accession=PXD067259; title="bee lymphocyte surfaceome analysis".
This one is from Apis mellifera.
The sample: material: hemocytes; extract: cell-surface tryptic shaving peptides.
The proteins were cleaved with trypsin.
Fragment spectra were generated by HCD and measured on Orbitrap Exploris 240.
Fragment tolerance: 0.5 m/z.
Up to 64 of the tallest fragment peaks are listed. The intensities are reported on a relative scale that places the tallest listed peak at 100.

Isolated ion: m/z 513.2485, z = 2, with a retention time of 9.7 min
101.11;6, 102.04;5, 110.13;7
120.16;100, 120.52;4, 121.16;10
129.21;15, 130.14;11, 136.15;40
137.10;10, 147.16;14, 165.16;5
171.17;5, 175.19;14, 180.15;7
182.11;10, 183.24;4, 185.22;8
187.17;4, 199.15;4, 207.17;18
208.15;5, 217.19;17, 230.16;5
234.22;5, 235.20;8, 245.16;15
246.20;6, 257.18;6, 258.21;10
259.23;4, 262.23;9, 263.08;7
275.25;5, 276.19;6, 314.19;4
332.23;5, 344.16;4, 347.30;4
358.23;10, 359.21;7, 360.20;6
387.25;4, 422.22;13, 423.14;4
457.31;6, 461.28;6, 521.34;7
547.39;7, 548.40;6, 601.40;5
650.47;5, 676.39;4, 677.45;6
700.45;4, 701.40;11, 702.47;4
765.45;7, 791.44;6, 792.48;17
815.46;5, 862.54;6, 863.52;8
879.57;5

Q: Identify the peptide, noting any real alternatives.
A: YADESIATR (secure, 99%)

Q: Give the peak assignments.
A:
175.19  y1
276.19  y2
347.30  y3
547.39  y5
676.39  y6
791.44  y7
862.54  y8
235.20  b2
258.21  y2-H2O
217.19  b2-H2O
332.23  b3-H2O
461.28  b4-H2O
207.17  a2

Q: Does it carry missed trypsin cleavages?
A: No missed cleavages.

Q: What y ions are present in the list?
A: y1, y2, y3, y5, y6, y7 and y8.

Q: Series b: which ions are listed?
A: b2.

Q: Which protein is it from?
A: Transcription elongation factor SPT5 (LOC413814, A0A7M7G8V2), residues 203 to 211.